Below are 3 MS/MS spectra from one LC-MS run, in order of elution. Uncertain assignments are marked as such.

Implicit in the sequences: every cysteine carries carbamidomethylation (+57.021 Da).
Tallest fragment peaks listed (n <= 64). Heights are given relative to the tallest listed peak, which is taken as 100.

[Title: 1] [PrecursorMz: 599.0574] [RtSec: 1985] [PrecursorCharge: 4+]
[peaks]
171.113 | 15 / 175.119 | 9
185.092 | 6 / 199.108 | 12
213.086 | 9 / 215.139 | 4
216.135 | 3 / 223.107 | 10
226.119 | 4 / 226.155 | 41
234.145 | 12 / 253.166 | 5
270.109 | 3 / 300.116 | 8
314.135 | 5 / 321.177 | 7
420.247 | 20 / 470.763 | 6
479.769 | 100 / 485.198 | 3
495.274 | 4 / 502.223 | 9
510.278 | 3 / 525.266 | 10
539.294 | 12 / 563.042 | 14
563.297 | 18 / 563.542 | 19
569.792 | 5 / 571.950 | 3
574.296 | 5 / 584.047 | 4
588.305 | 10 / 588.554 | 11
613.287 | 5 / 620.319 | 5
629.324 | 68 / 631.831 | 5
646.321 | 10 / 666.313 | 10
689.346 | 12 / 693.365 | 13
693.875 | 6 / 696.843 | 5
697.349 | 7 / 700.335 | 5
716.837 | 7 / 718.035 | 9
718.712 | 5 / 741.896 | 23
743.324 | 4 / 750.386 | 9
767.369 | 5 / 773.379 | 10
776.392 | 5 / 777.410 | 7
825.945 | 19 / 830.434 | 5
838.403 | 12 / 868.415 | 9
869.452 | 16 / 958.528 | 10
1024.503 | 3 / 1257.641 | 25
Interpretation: [Carbamyl]-TPDGNKSPAPKPSDLRPGDVSSK, probable, 90%; or TPDGNK[Carbamyl]SPAPKPSDLRPGDVSSK, unlikely, 10%
The peaks do not settle the modification site.
Mods: carbamylation on the N-terminus | Calculated mass: 2392.1983 Da | Mass error: +0.9 ppm | Source protein: Caldesmon (CALD1, Q05682) | Neutral mass: 2392.200 Da
Ion assignments, assuming the first:
185.09 internal SP
213.09 internal PD
216.14 y2-H2O
226.16 internal PK
234.15 y2
270.11 internal PDG
300.12 internal PSD
321.18 y3
420.25 y4
470.76 y9-H2O++
479.77 y9++
525.27 internal PKPSD
563.04 y22++++
563.30 y22++++ isotope
620.32 b18+++
629.32 y12++
689.35 y7
693.37 y13++
718.04 y21+++
741.90 y14++
743.32 b7
750.39 y22+++
777.41 y15++
825.95 y16++
869.45 y17++
958.53 y9
1257.64 y12

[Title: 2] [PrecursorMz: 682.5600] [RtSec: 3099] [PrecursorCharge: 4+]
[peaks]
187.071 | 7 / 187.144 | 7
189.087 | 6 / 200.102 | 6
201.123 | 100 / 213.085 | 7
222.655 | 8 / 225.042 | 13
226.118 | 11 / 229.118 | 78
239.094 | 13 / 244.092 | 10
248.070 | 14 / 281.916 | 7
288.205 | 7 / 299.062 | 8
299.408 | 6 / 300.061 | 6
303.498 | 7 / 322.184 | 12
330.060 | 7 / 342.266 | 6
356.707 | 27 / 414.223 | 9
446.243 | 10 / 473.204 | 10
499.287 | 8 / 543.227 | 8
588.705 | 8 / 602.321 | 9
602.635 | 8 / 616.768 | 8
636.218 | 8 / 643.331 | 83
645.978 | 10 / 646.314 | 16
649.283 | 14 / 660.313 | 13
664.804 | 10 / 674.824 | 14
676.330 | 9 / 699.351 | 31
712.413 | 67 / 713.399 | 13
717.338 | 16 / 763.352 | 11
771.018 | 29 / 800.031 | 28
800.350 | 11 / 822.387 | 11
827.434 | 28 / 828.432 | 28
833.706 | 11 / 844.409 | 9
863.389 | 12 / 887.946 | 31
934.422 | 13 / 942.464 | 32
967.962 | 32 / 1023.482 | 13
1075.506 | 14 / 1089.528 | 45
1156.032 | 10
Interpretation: VETSCSQ[Deamidated]CGAHLGHIFDDGPRPTGK, possible, 45%; or VETSCSQCGAHLGHIFDDGPRPTGK isolated at M+1, possible, 45%
A deamidated peptide is hard to tell from a heavier isotope of the unmodified one.
Source protein: Methionine-R-sulfoxide reductase B3 (MSRB3, Q8IXL7) | Neutral mass: 2726.211 Da
Ion assignments, assuming the first:
189.09 internal TS
201.12 a2
229.12 b2
248.07 internal SC
322.18 internal AHL
356.71 y7++
414.22 y8++
712.41 y7
771.02 y21+++
800.03 y22+++
827.43 y8
828.43 y8 isotope
833.71 y23+++
887.95 y17++
942.46 y9
967.96 y18++
1023.48 y19-H2O++
1089.53 y10
1156.03 y21++

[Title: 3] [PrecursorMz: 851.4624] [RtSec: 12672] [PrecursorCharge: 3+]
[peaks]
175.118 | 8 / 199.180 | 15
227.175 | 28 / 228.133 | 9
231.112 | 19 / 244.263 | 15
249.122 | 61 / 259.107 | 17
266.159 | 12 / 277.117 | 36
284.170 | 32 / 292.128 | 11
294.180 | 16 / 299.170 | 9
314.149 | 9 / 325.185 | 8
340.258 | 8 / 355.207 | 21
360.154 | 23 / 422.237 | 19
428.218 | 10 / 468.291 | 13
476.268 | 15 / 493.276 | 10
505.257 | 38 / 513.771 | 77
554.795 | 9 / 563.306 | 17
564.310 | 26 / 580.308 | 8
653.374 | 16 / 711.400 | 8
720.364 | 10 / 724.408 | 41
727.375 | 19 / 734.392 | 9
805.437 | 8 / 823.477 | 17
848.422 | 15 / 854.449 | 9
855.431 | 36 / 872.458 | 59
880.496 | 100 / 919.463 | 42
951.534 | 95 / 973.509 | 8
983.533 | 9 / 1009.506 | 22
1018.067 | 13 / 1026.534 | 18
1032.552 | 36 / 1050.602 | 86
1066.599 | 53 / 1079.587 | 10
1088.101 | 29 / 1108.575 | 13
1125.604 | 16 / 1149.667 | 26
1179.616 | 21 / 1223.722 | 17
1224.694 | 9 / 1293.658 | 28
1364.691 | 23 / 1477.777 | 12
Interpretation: [Carbamyl]-EFTPPVQAAYQKVVAGVANALAHK, possible, 50%; or EFTPPVQAAYQK[Carbamyl]VVAGVANALAHK, possible, 50%
The peaks do not settle the modification site.
Source protein: Hemoglobin subunit beta (HBB, P68871) | Neutral mass: 2551.365 Da
Ion assignments, assuming the first:
228.13 internal VAG
266.16 y2-H2O
284.17 y2
292.13 a2
294.18 internal PPV
299.17 internal VQA
325.19 internal PVQ
355.21 y3
422.24 internal PPVQ
468.29 y4
476.27 y10++
493.28 internal PPVQA
564.31 internal PPVQAA
653.37 y6
711.40 y21+++
724.41 y7
823.48 y8
880.50 y9
951.53 y10
1018.07 y20++
1050.60 y11
1066.60 y21++
1149.67 y12

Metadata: The sample analysed here came from Homo sapiens. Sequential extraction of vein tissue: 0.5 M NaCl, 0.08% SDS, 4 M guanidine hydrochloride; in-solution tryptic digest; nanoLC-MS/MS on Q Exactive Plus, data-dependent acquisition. Digestion was done with trypsin. The experiment used HCD for fragmentation.